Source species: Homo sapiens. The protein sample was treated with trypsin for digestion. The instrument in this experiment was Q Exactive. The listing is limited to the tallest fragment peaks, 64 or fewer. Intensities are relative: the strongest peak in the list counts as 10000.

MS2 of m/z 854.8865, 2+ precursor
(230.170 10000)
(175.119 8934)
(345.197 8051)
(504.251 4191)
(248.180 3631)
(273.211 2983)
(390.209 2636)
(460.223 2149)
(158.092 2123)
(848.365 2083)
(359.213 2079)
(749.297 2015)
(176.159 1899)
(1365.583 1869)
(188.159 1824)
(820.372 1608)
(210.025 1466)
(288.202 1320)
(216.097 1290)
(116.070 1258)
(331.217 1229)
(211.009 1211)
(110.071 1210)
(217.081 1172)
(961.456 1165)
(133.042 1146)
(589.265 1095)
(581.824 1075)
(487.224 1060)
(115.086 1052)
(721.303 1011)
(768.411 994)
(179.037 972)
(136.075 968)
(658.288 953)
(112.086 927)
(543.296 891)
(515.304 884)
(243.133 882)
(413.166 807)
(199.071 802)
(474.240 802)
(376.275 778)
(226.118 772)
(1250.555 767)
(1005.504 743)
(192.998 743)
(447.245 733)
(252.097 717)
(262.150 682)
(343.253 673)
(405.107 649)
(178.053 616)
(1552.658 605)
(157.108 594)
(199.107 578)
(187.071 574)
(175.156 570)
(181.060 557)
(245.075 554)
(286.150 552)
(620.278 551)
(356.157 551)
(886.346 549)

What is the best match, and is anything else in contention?
[+229.1629]-N[+0.9840]DEC[+57.0215]VLEDNSQR
How sure: 99%

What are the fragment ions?
230.170 tag ion, 175.119 y(1), 345.197 b(1), 504.251 y(4), 390.209 y(3), 460.223 b(2), 158.092 y(1)-NH3, 848.365 b(5), 749.297 b(4), 820.372 a(5), 961.456 b(6), 133.042 imm. C(cam), 589.265 b(3), 487.224 y(4)-NH3, 721.303 a(4), 112.086 imm. R-NH3, 405.107 internal-DEC[+57.0215], 157.108 y(1)-H2O, 286.150 y(2)-NH3